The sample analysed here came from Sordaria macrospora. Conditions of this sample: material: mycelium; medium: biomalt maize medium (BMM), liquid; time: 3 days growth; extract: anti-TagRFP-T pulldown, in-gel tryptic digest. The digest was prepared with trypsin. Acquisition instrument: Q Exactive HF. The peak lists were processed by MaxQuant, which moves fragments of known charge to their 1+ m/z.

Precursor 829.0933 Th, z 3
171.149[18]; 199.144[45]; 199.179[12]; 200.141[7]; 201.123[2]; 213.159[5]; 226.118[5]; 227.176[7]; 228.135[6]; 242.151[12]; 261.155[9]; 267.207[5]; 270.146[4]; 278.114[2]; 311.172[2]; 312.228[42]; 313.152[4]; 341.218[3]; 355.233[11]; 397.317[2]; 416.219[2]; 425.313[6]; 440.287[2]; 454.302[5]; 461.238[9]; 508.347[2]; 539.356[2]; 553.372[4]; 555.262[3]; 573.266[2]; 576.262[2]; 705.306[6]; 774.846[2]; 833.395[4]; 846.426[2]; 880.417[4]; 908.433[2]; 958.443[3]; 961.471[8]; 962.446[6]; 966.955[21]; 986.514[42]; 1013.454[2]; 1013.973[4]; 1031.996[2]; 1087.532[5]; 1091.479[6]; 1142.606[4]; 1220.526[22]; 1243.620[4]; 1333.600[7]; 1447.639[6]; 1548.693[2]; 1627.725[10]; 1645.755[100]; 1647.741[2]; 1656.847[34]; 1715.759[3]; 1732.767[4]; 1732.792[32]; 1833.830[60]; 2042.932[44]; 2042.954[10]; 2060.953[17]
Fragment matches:
- y2+ +NK, 261.16
- y4+ +AE, 461.24
- y5+ +D, 576.26
- y6+ +E, 705.31
- y7+ +K, 833.40
- y8+ +E, 962.45
- y9+ +E, 1091.48
- y10+ +E, 1220.53
- y11+ +I, 1333.60
- y12+ +N, 1447.64
- y13+ +T, 1548.69
- y13++, 774.85
- y14+ +P, 1645.76
- y15+ +S, 1732.79
- y16+ +T, 1833.83
- y17++ +V, 966.96
- y18+ +Q, 2060.95
- y19++ +I, 1087.53
- b2+ +VV, 199.14
- b3+ +L, 312.23
- b4+ +I, 425.31
- b5+ +Q, 553.37
- y14-H2O+, 1627.73
- y15-NH3+, 1715.76
- y17-NH3++, 958.44
- y18-H2O+, 2042.95
- a2+, 171.15
- a4+, 397.32
- int LI-CO, 199.18
- int QV-CO, 200.14
- int VT, 201.12
- int VL, 213.16
- int LI, 227.18
- int QV, 228.14
- int IQ, 242.15
- int PTN, 313.15
- int IQV, 341.22
- int LIQ, 355.23
- int VLIQ, 454.30
Peptide: VVLIQVTSPTNIEEEKEDAENK
Assignment confidence: secure
Modifications: none; Formula: C106H177N27O41; Error: -0.6 ppm; Species: Sordaria macrospora; Order not fixed by the main ion series: A19-E20, N21-K22